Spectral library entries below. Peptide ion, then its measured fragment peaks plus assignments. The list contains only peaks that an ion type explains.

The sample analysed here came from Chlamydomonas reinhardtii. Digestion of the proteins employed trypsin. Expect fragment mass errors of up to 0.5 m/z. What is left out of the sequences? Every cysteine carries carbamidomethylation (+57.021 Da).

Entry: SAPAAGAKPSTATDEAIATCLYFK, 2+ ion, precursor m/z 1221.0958
437.2=8 [b6-H2O]
730.3=6 [y5]
831.5=8 [y6]
902.5=19 [y7]
903.4=9 [y7 isotope]
958.8=13 [y17^2]
1022.9=8 [y19^2]
1142.0=46 [y22^2]
1197.8=11 [y10-H2O]
1330.8=10 [y11]
1331.8=10 [y11 isotope]
1502.8=7 [y13]
1521.7=10 [b17-H2O]
1539.9=17 [b17]
1769.9=7 [y16-H2O]
1787.9=100 [y16]
1788.9=51 [y16 isotope]
1916.0=8 [y17]
1985.0=7 [b21]
Confidence: secure

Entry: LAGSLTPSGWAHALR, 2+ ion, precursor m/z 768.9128
329.2=2 [b4]
359.3=4 [y3]
414.4=2 [a5]
424.3=3 [b5-H2O]
442.2=2 [b5]
496.3=6 [y4]
515.4=3 [a6]
525.4=13 [b6-H2O]
526.4=3 [b6-H2O isotope]
543.3=4 [b6]
567.3=7 [y5]
676.8=8 [y13^2]
753.5=5 [y6]
760.1=31 [precursor-H2O^2]
810.4=5 [y7]
897.5=4 [y8]
898.6=2 [y8 isotope]
970.7=2 [b10]
994.6=100 [y9]
995.6=49 [y9 isotope]
1023.7=3 [b11-H2O]
1041.6=2 [b11]
1095.6=29 [y10]
1096.6=13 [y10 isotope]
1178.7=3 [b12]
1208.8=4 [y11]
1362.8=3 [b14]
1363.9=2 [b14 isotope]
Confidence: secure

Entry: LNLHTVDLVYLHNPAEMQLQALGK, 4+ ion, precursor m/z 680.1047
516.3=22 [y5]
629.4=33 [y6]
630.5=10 [y6 isotope]
757.5=20 [y7]
851.0=17 [b15^2]
915.8=100 [b16^2]
1045.2=24 [b18^2]
Confidence: probable

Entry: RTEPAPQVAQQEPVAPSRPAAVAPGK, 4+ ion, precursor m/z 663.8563
301.2=17 [y3]
372.2=6 [y4]
387.2=6 [b3]
440.3=73 [b8^2 or y14^3]
475.9=46 [b9^2]
524.4=4 [y6-H2O]
525.9=31 [y16^3 or y11^2]
539.8=18 [b10^2]
555.4=43 [b5]
556.4=12 [b5 isotope]
561.4=22 [y12^2]
568.5=15 [y17^3]
592.3=23 [y18^3]
596.3=9 [y7-NH3]
604.0=57 [b11^2]
610.9=8 [y13^2]
625.3=12 [y19^3]
650.6=9 [y14-H2O^2]
700.4=53 [y21^3]
715.1=8 [y15-H2O^2]
724.1=100 [y15^2]
766.5=7 [b14^2]
780.5=34 [b7]
781.5=12 [b7 isotope]
788.2=73 [y16^2]
852.2=71 [y17^2]
879.5=32 [b8]
880.6=9 [b8 isotope]
887.8=39 [y18^2]
937.3=11 [y19^2]
950.6=15 [b9]
951.6=7 [b9 isotope]
1050.7=7 [y11]
1078.7=8 [b10]
1079.7=4 [b10 isotope]
1335.8=4 [b12]
Confidence: secure